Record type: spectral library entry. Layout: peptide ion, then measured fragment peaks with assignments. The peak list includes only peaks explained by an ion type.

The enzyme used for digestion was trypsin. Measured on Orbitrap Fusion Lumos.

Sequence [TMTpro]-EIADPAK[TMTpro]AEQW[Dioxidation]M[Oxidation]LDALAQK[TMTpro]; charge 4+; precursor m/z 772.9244
305.214	16	tag ion
376.153	8	internal M[Oxidation]LD
434.255	17	b1
451.318	74	y1
547.340	10	b2
561.365	8	y2-18
562.350	17	y2-17
579.376	69	y2
601.394	7	internal PAK[TMTpro]
618.375	18	b3
650.413	84	y3
667.400	100	b7(2+)
702.919	68	b8(2+)
733.403	87	b4
767.439	62	b9(2+)
831.468	43	b10(2+)
834.537	10	y5
901.492	7	b6
940.502	32	b11(2+)
949.558	7	y6
1014.019	13	b12(2+)
1128.075	8	b14(2+)
P(correct): 85%

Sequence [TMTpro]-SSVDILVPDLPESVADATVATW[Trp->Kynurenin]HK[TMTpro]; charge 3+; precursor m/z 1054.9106
213.086	12	internal PD
227.102	5	internal PE
296.123	5	internal PES-18
314.134	6	internal PES
326.170	11	internal PDL
392.246	5	b1
451.319	19	y1
475.771	5	y5(2+)
479.278	5	b2
552.264	6	internal PDLPE
578.346	5	b3
588.378	25	y2
599.266	7	internal PESVAD
639.296	4	internal PDLPES
693.372	54	b4
778.453	13	y3
797.429	5	y12(2+)
806.457	57	b5
879.501	12	y4
910.476	14	y14(2+)
919.539	73	b6
950.534	22	y5
967.017	4	y15(2+)
1018.607	100	b7
1049.602	8	y6
1073.058	9	y17(2+)
1150.652	8	y7
1221.685	11	y8
1230.681	8	b9
1336.714	11	y9
1343.766	7	b10
1407.749	16	y10
1819.948	11	y14
P(correct): 90%

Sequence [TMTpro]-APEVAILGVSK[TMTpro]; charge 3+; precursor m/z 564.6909
305.214	20	tag ion
376.251	20	b1
451.320	90	y1
520.340	3	y2-18
537.348	3	y8-17(2+)
538.352	56	y2
602.346	57	b3
637.422	15	y3
694.441	48	y4
701.414	38	b4
772.451	100	b5
807.525	12	y5
885.532	15	b6
P(correct): 99%

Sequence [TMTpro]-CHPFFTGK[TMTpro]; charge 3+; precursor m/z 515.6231
110.071	7	imm H
120.081	9	imm F
217.134	22	internal PF-28
245.128	11	internal PF
273.146	15	b2(2+)
305.215	12	tag ion
321.672	7	b3(2+)
380.228	7	a1
392.196	5	internal PFF
395.205	10	b4(2+)
408.224	22	b1
451.320	29	y1
468.742	5	b5(2+)
508.340	27	y2
517.288	33	a2
545.282	100	b2
591.382	4	y3-18
609.388	34	y3
738.450	4	y4-18
756.461	26	y4
903.531	5	y5
P(correct): 99%

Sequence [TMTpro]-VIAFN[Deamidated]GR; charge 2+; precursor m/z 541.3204
120.081	5	imm F
158.092	5	y1-17
175.119	9	y1
215.114	4	y2-17
232.140	100	y2
305.214	6	tag ion
329.156	6	y3-18
330.140	9	y3-17
347.167	24	y3
376.288	10	a1
404.282	22	b1
477.208	4	y4-17
494.234	3	y4
517.367	14	b2
532.315	2	prec-18(2+)
565.272	4	y5
588.404	19	b3
678.356	5	y6
707.478	3	a4
735.472	6	b4
850.499	15	b5
P(correct): 99%